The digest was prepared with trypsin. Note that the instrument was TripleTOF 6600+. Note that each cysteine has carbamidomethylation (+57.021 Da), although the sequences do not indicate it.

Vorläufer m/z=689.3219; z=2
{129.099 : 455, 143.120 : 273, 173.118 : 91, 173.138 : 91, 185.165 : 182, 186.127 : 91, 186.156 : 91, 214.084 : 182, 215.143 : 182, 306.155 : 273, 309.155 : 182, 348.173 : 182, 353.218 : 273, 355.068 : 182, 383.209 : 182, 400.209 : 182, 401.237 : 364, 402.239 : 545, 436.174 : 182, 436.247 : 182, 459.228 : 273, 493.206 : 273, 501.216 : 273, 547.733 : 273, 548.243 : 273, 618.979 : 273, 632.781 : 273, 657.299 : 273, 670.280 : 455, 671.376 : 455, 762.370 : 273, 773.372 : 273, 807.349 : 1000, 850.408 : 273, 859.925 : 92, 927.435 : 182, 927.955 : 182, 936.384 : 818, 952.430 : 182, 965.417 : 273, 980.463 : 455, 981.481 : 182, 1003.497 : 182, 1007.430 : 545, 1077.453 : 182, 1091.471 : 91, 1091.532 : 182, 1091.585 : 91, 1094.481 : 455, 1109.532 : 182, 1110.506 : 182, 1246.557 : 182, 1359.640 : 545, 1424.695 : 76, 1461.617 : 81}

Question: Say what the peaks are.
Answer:
ion	m/z
y6	807.349
y7	936.384
y8	1007.430
y5	670.280
a2	143.120
y2	306.155
b4-H2O	353.218
y9 2+	547.733
y11 2+	632.781
y11-H2O	1246.557

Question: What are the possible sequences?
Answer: IGLSAEHGCFMR
Confidence in the match: almost certain

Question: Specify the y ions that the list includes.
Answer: y2, y5, y6, y7, y8, y9 and y11.

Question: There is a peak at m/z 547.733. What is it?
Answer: Identity of m/z 547.733: y9 2+ - the last 9 residues (SAEHGCFMR), charge 2+.